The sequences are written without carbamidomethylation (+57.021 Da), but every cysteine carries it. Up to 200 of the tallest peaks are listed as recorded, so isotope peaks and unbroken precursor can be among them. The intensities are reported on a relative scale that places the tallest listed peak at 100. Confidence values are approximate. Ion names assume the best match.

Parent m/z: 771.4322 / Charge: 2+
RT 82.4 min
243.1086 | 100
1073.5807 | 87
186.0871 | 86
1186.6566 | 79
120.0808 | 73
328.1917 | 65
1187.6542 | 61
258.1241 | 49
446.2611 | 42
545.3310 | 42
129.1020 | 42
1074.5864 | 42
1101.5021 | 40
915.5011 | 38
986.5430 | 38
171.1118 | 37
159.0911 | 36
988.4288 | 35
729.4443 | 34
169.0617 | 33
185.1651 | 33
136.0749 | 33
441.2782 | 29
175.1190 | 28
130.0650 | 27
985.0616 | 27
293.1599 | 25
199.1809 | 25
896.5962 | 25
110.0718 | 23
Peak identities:
| m/z | ion |
|---|---|
| 129.10 | y1-H2O+ |
| 169.06 | b2-NH3+ |
| 171.11 | GI internal |
| 186.09 | b2+ |
| 243.11 | b3+ |
| 446.26 | y4+ |
| 545.33 | y5+ |
| 729.44 | y7+ |
| 915.50 | y9+ |
| 986.54 | y10+ |
| 1073.58 | y11+ |
| 1074.59 | y11+ isotope |
| 1186.66 | y12+ |
| 1187.65 | y12+ isotope |
First choice: GQGILSAADALVEGLK (0.99)
Mods: none
Molecular formula: C67H116N18O23
Theoretical neutral mass: 1540.8461 Da
Precursor error: +2.4 ppm
Intensity explained: 57%
Backbone bonds with an ion: 9 of 15
From protein: RNA helicase (ASPBRDRAFT_42964, A0A1L9UIZ0)
Position in protein: 100-115
Observed mass: 1540.850 Da
Order not shown by the fragments: G1-Q2, A8-D9, A10-L11, E13-K16

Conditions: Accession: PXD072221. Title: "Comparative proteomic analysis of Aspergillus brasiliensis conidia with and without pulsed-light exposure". Sample organism: Aspergillus brasiliensis CBS 101740. Experimental condition: strain: CBS 101740; material: conidia; treatment: pulsed light; dose: 1.24 J/cm2. Enzyme used for proteolysis: trypsin. Data were collected on Q Exactive HF.